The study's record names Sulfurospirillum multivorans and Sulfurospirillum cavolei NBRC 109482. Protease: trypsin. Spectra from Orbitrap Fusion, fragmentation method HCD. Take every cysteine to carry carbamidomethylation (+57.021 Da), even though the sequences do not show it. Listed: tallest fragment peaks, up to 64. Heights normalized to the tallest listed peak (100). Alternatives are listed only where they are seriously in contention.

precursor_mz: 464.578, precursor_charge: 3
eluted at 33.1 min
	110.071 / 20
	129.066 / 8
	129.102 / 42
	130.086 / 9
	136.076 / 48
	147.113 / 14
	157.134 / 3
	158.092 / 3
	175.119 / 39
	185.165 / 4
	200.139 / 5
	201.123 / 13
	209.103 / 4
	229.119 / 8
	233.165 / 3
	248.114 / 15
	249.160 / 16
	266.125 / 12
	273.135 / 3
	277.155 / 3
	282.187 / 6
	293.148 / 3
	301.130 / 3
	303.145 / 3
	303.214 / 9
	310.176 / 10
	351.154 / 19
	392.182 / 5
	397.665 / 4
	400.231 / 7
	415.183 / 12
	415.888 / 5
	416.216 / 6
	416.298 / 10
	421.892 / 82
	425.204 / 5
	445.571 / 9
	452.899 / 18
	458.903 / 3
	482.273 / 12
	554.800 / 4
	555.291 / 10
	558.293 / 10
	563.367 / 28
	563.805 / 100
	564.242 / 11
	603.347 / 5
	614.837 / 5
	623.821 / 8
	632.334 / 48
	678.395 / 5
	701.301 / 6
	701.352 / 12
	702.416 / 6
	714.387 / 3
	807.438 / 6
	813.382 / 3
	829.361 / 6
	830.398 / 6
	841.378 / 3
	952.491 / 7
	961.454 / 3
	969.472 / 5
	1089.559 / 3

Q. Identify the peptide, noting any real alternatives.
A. GAHYREDFLKR - 0.99

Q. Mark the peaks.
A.
  175.119 y_1
  303.214 y_2
  416.298 y_3
  563.367 y_4
  282.187 y_4^2
  678.395 y_5
  807.438 y_6
  482.273 y_7^2
  563.805 y_8^2
  632.334 y_9^2
  421.892 y_9^3
  445.571 y_10^3
  129.066 b_2
  266.125 b_3
  293.148 b_5^2
  829.361 b_7
  415.183 b_7^2
  158.092 y_1-NH3
  200.139 y_3-NH3^2
  554.800 y_8-H2O^2
  555.291 y_8-NH3^2
  623.821 y_9-NH3^2
  248.114 b_3-H2O
  458.903 p-NH3^3
  209.103 int AH
  273.135 int HY-CO
  301.130 int HY
  564.242 int YRED
  110.071 immonium H
  136.076 immonium Y
Looks chimeric with: VEYIDYK (2+, m/z 465.23): y_1 147.113, b_2 229.119, y_2 310.176, b_3 392.182, y_3 425.204, y_5 701.352, y_6 830.398